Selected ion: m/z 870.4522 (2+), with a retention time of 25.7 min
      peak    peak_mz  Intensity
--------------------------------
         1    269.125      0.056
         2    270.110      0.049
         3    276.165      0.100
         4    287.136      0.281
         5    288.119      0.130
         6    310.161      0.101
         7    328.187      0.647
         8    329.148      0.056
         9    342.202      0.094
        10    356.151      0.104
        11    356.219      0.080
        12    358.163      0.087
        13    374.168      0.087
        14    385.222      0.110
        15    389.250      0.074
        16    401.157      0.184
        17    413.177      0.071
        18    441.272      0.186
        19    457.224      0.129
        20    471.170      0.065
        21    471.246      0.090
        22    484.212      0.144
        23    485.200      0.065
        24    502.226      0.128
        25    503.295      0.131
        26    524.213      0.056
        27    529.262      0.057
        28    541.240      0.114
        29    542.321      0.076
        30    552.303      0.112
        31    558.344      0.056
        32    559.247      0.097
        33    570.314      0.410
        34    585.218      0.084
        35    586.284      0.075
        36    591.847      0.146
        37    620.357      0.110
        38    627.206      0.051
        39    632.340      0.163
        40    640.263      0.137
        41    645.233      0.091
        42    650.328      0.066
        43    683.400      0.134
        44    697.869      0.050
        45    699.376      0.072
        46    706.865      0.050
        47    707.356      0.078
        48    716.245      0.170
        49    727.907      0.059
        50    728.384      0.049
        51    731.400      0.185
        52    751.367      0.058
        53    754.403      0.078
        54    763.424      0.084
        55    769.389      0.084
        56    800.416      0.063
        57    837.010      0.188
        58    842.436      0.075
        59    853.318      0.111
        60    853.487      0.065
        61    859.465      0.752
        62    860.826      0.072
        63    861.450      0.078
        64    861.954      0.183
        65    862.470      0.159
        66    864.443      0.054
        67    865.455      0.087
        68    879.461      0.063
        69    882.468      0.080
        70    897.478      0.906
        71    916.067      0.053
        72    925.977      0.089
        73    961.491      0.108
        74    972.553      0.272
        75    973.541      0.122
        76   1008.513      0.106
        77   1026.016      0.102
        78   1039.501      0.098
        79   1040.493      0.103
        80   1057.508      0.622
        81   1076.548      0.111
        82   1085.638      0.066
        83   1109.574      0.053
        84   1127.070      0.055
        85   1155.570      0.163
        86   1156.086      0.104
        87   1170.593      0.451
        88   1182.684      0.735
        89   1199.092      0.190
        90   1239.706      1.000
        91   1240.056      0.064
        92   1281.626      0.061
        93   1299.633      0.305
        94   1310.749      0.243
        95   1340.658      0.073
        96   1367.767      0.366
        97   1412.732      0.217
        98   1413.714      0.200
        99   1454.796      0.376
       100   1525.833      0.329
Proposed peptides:
1. DIVLELC[Carbamidomethyl]PTSNLHTK 0.50
2. DLVLELC[Carbamidomethyl]PTSNLHTK 0.50
Measured neutral mass: 1738.890 Da
Annotated peaks for the first candidate:
897.48 → y8
328.19 → b3
1057.51 → y9
1170.59 → y10
570.31 → b5
1299.63 → y11
1412.73 → y12
441.27 → b4
861.95 → precursor-NH3(2+)
683.40 → b6
552.30 → b5-H2O
385.22 → y3
1040.49 → y9-NH3
1039.50 → y9-H2O
342.20 → internal VLE
356.22 → internal LEL
861.45 → precursor-H2O(2+)
542.32 → a5
699.38 → y6
650.33 → y11(2+)
879.46 → y8-H2O
800.42 → y7
1281.63 → y11-H2O
529.26 → y9(2+)
706.87 → y12(2+)
697.87 → y12-H2O(2+)
Likely co-fragmented peptide: SEALNAFGNDAVYIEK (2+, m/z 870.92): b3 288.12, b6 586.28, y10 1155.57, y12 1340.66

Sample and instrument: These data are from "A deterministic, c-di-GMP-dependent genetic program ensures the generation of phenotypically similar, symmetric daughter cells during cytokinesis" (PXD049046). Sample origin: Myxococcus xanthus. Recorded for this sample: material: cells; treatment: biotin 100 µM and cephalexin 35 µg/ml; time: 4 h; medium: 1% CTT liquid medium; extract: streptavidin enrichment of biotinylated proteins, on-bead tryptic digest. The digesting enzyme was trypsin. Acquisition details: instrument Orbitrap Exploris 480, fragmentation HCD.